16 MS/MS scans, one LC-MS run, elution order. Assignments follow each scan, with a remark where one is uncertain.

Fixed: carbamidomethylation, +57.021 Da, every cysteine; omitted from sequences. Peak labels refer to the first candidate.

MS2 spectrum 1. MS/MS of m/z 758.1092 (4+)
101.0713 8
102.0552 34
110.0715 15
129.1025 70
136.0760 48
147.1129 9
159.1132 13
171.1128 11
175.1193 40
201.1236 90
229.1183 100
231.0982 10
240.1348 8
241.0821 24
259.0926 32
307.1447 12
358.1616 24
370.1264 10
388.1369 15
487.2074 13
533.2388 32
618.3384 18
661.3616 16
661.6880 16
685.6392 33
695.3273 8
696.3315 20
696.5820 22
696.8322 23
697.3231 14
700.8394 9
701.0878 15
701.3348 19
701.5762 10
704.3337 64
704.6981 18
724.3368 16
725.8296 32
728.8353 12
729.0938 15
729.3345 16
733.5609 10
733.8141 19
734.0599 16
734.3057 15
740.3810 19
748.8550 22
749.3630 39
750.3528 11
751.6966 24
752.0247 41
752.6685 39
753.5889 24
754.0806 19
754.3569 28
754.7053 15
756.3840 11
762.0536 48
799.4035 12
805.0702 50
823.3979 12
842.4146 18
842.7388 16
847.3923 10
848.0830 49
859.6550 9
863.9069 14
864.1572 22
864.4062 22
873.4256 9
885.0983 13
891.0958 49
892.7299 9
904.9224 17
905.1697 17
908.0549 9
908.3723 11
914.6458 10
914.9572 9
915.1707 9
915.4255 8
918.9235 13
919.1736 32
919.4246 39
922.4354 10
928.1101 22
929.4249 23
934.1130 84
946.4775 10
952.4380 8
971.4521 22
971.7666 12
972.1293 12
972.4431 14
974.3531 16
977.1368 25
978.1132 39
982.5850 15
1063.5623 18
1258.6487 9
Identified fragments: -
Rank 1: unidentified
Measured neutral mass: 3028.408 Da

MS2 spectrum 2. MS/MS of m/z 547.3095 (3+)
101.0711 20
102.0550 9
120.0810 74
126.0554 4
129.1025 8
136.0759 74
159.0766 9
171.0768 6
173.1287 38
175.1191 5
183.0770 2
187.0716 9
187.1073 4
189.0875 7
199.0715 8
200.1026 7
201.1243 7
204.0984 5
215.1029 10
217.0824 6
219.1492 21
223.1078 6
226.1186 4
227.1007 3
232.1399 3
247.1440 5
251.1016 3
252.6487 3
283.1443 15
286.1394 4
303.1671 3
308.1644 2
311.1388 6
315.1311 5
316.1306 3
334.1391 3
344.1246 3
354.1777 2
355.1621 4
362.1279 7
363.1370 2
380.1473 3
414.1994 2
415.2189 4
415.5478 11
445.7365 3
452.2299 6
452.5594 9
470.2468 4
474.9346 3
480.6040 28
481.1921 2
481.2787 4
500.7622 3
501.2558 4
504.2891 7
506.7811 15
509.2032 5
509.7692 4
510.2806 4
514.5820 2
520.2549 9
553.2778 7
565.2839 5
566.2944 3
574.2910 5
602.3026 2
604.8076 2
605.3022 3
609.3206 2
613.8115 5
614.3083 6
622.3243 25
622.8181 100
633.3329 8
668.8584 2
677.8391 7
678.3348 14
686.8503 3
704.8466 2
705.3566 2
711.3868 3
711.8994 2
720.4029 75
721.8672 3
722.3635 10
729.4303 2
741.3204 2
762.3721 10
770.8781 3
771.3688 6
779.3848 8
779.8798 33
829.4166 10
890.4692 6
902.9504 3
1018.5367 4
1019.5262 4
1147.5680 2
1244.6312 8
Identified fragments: -
Rank 1: unassigned
Measured neutral mass: 1638.907 Da
Seems to contain ions of: ESYFVDAQPQQKEEGSKGR, 4+, precursor 546.52. Ions: y1 175.1191, b2 217.0824, y2 232.1399, b3 380.1473, y5 504.2891, y6 633.3329, y7 762.3721, y8 890.4692

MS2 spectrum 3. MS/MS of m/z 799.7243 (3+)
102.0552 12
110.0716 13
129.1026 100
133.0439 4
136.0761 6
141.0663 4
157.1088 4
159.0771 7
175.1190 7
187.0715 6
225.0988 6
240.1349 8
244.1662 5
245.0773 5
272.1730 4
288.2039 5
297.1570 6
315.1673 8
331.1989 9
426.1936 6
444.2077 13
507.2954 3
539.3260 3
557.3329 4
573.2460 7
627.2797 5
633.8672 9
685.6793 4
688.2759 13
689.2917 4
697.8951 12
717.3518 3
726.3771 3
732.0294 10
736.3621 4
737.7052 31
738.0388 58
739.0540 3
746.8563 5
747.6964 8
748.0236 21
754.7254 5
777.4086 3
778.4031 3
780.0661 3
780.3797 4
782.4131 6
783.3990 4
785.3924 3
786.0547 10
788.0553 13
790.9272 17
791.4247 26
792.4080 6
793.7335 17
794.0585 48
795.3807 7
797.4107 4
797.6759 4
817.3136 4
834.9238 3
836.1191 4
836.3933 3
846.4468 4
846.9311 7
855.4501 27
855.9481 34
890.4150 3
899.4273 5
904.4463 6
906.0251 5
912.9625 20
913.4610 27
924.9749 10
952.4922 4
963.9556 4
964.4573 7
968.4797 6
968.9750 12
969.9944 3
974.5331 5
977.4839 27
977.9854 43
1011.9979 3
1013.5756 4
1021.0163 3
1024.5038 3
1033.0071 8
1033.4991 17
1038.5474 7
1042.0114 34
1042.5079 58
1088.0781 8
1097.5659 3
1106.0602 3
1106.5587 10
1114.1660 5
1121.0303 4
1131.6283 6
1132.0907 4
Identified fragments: -
Rank 1: no confident match
Measured neutral mass: 2396.151 Da

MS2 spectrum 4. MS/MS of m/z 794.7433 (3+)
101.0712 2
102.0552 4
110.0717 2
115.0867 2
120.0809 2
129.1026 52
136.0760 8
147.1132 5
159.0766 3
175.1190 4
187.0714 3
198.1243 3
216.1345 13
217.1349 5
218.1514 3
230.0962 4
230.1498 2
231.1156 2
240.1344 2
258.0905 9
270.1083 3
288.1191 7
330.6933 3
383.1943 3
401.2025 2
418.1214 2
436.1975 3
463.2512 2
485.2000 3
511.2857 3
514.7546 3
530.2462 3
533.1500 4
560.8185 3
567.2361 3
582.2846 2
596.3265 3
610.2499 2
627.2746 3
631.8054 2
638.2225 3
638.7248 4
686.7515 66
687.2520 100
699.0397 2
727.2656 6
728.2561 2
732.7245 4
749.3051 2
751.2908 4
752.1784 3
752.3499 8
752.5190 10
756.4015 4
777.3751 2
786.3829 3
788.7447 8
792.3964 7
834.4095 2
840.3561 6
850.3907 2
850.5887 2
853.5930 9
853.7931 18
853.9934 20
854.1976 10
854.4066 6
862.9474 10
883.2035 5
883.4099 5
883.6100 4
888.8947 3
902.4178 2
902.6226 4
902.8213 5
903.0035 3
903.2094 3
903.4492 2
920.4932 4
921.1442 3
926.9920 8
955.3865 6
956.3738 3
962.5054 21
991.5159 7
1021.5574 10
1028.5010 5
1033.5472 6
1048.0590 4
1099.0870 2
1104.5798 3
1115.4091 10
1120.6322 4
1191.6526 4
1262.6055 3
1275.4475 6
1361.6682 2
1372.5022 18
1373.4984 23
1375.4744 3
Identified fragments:
  147.1132 y1 +K
  218.1514 y2 +A
  463.2512 y5 +SSA
  920.4932 y9
  1021.5574 y10 +T
  511.2857 y10^2+
  1120.6322 y11 +V
  560.8185 y11^2+
  1191.6526 y12 +A
  596.3265 y12^2+
  862.9474 y17^2+
  926.9920 y18^2+ +K
  991.5159 y19^2+ +E
  1048.0590 y20^2+ +L
  699.0397 y20^3+
  732.7245 y21^3+ +T
  756.4015 y22^3+ +A
  187.0714 b2 +DA
  288.1191 b3 +T
  401.2025 b4 +L
  530.2462 b5 +E
  1028.5010 b10
  514.7546 b10^2+
  1262.6055 b12 +YA
  631.8054 b12^2+
  1361.6682 b13 +V
  129.1026 y1-18
  270.1083 b3-18
  383.1943 b4-18
  159.0766 a2
  788.7447 p-18^3+
  101.0712 Imm-Q
  102.0552 Imm-E
  136.0760 Imm-Y
Rank 1: DATLEKGQQGYAVTKDTISSAAK [0.99]
Molecular formula: C101H168N28O38
Backbone bonds with an ion: 14 of 22
Measured neutral mass: 2381.208 Da

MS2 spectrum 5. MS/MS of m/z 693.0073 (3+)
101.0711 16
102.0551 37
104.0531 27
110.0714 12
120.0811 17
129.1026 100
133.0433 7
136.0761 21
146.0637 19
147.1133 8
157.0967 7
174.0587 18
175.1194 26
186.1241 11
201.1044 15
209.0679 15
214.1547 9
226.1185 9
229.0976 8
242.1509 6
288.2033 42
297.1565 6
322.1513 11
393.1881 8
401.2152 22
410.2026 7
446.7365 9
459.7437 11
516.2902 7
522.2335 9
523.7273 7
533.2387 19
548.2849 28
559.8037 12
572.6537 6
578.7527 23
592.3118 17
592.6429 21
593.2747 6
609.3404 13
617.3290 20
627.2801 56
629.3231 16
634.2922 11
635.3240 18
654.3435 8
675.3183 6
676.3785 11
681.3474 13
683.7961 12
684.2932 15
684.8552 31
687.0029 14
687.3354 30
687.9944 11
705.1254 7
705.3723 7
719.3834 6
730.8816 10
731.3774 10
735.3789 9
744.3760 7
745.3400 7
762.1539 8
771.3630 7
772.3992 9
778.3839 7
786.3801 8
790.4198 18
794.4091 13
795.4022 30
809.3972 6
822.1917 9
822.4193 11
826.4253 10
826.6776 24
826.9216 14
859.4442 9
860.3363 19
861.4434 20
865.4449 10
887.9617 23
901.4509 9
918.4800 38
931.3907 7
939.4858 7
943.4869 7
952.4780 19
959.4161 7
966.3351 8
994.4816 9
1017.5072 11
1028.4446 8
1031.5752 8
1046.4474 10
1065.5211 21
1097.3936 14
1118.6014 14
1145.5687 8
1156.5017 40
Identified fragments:
  175.1194 y1 +R
  401.2152 y3 +PE
  548.2849 y4 +F
  676.3785 y5 +K
  790.4198 y6 +N
  918.4800 y8 +GA
  459.7437 y8^2+
  1031.5752 y9 +L
  516.2902 y9^2+
  1118.6014 y10 +S
  559.8037 y10^2+
  609.3404 y11^2+ +V
  730.8816 y13^2+ +QD
  795.4022 y14^2+ +E
  859.4442 y15^2+ +K
  887.9617 y16^2+ +G
  592.3118 y16^3+
  952.4780 y17^2+ +E
  635.3240 y17^3+
  174.0587 b1 +[+42.0106]-M
  860.3363 b7
  959.4161 b8 +V
  1046.4474 b9 +S
  523.7273 b9^2+
  901.4509 y8-17
  943.4869 y17-18^2+
  1028.4446 b9-18
  146.0637 a1
  687.0029 p-18^3+
  687.3354 p-17^3+
  242.1509 LGA internal
  101.0711 Imm-Q
  102.0551 Imm-E
  104.0531 Imm-M
  120.0811 Imm-F
  592.6429 y16^3+ isotope
  731.3774 y13^2+ isotope
Rank 1: [+42.0106]-MEGKEQDVSLGANKFPER [0.99]
Molecular formula: C88H141N25O31S
Backbone bonds with an ion: 14 of 17
Measured neutral mass: 2076.000 Da

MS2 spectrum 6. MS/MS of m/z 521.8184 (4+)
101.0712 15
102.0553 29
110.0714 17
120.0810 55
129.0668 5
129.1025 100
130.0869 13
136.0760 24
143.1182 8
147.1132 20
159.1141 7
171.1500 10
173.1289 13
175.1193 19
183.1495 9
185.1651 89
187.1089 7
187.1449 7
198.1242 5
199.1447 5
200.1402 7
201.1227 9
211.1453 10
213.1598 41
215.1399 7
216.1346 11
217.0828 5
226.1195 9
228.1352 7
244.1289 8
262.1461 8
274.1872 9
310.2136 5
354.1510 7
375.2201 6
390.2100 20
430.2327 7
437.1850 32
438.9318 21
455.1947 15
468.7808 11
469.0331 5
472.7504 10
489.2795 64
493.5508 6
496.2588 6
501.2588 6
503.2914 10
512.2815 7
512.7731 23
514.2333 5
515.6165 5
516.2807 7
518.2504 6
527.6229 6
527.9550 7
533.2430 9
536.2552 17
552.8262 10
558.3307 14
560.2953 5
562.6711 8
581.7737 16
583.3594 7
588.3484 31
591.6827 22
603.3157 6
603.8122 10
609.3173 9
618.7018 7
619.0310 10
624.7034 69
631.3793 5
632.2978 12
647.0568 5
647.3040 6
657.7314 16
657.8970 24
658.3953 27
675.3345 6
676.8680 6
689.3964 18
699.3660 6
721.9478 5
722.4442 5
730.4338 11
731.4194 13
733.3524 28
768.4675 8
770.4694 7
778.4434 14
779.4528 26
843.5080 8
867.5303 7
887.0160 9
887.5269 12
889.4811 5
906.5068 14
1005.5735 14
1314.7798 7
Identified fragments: -
Rank 1: no peptide assigned
Measured neutral mass: 2083.244 Da

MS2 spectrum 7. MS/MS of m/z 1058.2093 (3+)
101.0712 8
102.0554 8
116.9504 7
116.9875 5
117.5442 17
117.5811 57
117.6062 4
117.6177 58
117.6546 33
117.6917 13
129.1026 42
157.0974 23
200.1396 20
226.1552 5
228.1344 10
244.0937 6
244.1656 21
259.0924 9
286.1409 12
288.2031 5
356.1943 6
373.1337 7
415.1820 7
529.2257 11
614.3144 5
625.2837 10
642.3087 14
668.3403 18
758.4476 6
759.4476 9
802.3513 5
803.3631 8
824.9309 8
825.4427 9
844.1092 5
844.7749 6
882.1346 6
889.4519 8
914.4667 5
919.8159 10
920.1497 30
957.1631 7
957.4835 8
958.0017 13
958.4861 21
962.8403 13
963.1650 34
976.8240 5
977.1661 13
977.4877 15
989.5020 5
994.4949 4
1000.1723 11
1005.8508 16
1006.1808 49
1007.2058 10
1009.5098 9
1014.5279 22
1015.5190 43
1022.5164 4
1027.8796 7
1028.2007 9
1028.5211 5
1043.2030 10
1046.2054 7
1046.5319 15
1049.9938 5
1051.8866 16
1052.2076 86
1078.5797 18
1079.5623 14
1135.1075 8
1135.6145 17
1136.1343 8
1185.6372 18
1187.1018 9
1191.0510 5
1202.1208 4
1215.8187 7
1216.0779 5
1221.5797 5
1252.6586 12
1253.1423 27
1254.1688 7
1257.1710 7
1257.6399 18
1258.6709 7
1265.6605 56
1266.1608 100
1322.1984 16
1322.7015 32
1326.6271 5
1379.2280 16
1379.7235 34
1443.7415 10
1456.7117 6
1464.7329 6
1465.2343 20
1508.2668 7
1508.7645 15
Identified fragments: -
Rank 1: unassigned
Measured neutral mass: 3171.606 Da

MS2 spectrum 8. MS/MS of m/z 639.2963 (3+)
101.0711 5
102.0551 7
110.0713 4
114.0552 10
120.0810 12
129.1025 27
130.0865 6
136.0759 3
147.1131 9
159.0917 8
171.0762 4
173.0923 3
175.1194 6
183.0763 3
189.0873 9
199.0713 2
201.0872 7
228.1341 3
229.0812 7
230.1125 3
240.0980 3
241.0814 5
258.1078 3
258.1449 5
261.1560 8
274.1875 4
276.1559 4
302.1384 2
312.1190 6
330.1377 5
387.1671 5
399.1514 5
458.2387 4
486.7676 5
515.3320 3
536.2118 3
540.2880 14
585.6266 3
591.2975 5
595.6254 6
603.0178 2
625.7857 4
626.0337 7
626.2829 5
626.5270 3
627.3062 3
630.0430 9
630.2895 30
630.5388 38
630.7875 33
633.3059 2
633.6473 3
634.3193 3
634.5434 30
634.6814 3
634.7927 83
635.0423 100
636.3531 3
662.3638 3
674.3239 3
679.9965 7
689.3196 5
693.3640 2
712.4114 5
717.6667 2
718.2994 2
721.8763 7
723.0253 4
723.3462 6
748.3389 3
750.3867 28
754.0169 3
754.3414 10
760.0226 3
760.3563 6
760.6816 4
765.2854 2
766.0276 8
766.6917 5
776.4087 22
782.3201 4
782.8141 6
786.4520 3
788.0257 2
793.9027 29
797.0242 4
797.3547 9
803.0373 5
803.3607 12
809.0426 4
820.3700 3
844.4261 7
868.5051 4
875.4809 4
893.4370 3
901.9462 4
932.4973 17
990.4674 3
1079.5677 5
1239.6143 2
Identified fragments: -
Rank 1: unidentified
Measured neutral mass: 1914.867 Da

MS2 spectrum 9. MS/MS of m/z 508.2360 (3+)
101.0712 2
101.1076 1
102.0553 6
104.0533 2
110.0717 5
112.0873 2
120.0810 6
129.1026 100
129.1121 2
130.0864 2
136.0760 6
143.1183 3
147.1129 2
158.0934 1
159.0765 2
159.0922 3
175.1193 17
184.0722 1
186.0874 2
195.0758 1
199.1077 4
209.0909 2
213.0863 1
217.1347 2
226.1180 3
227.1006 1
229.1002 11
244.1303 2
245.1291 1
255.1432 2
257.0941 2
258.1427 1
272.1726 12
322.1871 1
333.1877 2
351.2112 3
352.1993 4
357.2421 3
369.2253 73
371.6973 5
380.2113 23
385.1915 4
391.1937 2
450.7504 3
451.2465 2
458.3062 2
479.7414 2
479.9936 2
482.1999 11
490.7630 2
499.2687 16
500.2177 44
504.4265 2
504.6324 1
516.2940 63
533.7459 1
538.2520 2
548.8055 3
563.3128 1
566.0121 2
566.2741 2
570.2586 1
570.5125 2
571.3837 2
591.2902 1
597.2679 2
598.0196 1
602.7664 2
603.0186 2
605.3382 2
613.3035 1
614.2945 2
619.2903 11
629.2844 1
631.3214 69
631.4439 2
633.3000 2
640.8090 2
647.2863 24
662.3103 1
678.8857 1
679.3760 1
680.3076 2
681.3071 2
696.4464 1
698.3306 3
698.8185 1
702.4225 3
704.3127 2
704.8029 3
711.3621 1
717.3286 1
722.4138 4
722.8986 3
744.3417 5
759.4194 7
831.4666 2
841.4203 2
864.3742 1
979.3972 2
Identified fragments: -
Rank 1: unknown
Measured neutral mass: 1521.686 Da

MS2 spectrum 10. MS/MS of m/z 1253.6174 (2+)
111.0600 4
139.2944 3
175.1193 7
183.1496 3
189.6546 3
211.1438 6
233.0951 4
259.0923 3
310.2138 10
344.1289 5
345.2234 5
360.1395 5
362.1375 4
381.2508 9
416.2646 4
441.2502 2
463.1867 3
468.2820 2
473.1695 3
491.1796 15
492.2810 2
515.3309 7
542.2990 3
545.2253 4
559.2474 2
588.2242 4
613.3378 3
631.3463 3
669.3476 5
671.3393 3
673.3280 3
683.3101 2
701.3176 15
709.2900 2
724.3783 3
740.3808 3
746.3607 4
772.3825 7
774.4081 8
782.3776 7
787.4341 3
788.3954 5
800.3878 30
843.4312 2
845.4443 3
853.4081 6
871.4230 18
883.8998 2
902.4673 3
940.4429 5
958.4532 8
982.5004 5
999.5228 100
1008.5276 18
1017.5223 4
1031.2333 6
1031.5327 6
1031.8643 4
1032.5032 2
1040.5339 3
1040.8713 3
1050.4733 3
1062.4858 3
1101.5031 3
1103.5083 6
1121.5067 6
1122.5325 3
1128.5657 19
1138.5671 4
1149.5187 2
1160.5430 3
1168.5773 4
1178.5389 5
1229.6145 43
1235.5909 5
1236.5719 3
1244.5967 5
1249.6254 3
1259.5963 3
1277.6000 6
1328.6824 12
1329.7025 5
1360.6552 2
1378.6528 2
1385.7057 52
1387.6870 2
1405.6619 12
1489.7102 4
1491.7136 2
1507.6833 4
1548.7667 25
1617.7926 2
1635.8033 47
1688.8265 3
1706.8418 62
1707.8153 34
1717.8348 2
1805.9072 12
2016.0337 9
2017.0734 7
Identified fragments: -
Rank 1: unassigned
Measured neutral mass: 2505.220 Da

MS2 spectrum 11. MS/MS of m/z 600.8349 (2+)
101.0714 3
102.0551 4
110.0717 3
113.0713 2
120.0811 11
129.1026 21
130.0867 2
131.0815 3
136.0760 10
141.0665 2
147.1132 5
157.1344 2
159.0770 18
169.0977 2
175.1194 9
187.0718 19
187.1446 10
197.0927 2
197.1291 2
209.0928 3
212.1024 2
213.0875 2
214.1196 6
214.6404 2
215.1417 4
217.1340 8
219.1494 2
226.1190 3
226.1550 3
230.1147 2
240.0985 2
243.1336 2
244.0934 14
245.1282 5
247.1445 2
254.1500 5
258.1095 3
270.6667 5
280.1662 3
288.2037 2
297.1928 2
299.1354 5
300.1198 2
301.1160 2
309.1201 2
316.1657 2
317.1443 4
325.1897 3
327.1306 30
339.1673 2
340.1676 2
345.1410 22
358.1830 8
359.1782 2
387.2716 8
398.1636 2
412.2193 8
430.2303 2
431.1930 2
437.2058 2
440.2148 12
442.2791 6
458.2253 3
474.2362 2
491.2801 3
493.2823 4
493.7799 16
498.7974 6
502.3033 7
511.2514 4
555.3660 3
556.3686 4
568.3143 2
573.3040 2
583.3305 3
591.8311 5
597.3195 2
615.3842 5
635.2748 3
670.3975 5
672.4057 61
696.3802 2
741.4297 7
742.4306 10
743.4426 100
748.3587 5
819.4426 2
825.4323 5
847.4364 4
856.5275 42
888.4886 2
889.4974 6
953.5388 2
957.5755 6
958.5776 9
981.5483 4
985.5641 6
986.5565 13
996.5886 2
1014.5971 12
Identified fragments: -
Rank 1: unidentified
Measured neutral mass: 1199.655 Da

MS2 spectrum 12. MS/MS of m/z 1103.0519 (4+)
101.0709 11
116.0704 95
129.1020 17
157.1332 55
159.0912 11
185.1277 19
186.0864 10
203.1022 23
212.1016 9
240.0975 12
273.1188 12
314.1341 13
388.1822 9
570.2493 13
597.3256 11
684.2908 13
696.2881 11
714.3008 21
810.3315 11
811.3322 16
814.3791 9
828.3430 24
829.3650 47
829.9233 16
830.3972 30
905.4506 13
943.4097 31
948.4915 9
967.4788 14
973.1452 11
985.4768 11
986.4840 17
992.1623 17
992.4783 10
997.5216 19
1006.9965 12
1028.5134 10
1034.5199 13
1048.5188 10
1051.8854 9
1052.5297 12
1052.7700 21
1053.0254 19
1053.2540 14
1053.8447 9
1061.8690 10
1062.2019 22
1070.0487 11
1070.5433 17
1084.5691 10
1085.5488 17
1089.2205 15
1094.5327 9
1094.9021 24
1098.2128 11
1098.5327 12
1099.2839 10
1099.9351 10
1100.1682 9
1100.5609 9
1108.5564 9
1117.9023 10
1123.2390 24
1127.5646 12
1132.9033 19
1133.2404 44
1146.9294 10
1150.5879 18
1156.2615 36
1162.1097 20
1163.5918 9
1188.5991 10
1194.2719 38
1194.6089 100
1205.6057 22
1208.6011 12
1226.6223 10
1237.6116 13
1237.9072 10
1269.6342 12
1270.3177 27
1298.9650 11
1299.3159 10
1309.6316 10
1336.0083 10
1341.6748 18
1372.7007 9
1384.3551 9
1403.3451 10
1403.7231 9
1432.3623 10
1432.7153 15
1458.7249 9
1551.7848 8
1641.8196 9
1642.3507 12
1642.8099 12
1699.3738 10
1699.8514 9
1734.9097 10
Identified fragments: -
Rank 1: not identified
Measured neutral mass: 4408.178 Da

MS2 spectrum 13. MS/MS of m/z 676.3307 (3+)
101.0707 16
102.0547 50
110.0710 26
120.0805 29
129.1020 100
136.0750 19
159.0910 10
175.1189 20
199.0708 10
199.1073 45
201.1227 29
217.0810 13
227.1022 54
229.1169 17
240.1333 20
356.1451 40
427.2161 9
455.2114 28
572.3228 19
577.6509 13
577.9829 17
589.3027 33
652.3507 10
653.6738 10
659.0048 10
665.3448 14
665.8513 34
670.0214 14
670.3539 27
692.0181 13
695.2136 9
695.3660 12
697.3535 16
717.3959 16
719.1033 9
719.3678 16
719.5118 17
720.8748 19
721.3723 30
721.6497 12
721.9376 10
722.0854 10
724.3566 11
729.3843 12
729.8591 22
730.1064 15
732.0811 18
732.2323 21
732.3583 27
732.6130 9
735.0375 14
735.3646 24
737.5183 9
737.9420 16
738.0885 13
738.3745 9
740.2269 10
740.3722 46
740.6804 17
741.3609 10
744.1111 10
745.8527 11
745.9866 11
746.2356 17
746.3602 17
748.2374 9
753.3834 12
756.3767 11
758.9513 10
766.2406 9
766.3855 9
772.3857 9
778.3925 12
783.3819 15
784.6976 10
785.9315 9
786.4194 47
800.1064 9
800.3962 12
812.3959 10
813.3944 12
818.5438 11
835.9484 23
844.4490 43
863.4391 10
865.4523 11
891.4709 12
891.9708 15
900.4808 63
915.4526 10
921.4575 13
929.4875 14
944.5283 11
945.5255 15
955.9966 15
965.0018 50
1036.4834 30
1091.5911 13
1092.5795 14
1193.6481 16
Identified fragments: -
Rank 1: no peptide assigned
Measured neutral mass: 2025.970 Da

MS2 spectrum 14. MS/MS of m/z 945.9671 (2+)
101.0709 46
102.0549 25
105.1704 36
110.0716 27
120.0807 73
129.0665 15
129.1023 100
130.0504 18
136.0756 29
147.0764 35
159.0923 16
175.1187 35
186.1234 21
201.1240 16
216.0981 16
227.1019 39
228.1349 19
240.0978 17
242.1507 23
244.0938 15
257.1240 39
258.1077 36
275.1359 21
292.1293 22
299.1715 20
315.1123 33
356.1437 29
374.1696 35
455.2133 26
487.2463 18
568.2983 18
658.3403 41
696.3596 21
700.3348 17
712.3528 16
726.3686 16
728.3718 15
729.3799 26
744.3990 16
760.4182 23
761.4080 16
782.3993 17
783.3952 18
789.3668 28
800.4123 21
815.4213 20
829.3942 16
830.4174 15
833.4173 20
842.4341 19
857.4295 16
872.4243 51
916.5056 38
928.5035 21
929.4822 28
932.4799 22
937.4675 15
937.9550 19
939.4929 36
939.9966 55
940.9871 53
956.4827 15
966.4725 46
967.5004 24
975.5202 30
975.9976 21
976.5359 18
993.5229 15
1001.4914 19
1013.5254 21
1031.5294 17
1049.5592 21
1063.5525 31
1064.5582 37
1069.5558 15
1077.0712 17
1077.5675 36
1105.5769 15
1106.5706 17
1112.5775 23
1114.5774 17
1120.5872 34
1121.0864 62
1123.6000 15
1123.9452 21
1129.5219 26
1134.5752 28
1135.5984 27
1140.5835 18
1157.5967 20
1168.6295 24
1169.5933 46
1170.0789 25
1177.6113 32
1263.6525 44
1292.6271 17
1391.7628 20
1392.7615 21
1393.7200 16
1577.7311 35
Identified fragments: -
Rank 1: no reliable match
Measured neutral mass: 1889.920 Da

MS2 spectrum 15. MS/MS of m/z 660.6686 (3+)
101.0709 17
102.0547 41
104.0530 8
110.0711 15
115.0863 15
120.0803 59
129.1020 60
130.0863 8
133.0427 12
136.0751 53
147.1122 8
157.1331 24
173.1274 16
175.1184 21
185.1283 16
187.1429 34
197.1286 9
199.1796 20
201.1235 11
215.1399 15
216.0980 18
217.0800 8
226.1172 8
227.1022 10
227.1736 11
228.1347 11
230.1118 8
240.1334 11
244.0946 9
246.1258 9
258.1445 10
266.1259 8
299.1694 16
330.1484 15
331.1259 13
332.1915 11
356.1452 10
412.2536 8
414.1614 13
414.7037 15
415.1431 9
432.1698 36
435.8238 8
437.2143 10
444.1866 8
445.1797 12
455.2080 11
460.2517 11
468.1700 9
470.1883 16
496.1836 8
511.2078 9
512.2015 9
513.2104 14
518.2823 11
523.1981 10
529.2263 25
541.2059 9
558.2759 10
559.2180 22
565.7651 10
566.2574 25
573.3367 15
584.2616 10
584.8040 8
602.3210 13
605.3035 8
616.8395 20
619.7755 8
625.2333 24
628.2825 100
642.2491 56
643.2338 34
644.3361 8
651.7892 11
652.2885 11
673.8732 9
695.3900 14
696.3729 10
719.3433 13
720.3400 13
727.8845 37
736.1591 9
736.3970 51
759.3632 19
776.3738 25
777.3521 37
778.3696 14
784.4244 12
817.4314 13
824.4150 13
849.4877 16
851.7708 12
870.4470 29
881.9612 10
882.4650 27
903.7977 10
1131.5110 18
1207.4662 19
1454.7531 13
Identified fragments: -
Rank 1: unknown
Measured neutral mass: 1978.984 Da

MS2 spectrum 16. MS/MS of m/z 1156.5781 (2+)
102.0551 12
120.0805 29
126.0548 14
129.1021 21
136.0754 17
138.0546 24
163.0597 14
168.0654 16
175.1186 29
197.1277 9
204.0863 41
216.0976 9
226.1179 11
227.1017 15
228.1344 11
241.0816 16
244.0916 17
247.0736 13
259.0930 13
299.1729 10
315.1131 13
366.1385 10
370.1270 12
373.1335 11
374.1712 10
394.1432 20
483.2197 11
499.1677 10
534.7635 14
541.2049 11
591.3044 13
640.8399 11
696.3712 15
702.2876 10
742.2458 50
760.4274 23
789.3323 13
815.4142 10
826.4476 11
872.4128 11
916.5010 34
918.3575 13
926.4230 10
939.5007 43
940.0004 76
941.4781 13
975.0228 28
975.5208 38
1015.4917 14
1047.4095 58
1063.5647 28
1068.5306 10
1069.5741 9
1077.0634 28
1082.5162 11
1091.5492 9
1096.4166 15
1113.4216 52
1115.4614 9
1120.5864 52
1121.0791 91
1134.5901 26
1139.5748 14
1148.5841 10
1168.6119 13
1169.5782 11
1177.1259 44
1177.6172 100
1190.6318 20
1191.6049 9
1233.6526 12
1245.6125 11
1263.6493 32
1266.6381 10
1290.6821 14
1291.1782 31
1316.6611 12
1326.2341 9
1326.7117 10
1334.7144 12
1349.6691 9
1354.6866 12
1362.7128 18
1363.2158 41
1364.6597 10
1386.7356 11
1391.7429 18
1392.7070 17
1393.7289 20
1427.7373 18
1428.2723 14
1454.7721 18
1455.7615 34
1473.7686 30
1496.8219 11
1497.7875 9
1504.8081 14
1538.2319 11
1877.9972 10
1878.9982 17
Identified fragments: -
Rank 1: none found
Measured neutral mass: 2311.142 Da

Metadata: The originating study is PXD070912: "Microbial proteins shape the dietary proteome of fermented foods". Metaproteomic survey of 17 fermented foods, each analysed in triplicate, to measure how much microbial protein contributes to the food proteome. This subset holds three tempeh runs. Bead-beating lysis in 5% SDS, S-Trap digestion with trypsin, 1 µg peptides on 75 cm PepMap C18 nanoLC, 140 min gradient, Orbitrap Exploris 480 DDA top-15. Sample conditions: material: tempeh; extract: SDS lysate, S-Trap tryptic peptides. Cleavage enzyme: trypsin. The fragmentation method was HCD, and the measurements were made on Orbitrap Exploris 480.